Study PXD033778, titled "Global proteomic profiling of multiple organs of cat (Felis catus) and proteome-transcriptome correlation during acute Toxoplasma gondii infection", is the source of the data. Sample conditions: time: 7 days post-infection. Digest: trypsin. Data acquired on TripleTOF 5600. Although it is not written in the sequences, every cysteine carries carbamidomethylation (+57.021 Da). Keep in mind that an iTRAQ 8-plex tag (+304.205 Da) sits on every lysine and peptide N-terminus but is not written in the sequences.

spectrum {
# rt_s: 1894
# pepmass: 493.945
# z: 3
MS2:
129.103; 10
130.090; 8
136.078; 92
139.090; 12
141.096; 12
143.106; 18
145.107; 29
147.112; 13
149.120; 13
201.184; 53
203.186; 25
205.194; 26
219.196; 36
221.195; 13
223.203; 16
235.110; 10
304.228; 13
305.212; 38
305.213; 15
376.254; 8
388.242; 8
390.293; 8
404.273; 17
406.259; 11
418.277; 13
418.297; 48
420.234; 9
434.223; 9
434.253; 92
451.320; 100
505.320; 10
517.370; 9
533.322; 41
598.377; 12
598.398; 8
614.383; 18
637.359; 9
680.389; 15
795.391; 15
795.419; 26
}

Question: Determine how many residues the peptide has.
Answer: Number of residues: 7.

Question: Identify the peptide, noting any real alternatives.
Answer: IFDDAYK 0.98

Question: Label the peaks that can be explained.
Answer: 136.078 Imm-Y, 305.213 tag ion, 418.297 b1, 451.320 y1, 614.383 y2, 680.389 b3, 795.419 b4

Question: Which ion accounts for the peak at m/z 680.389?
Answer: The m/z 680.389 peak is b3, meaning the first 3 residues (IFD), charge 1+.

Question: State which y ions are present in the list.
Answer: y1 and y2.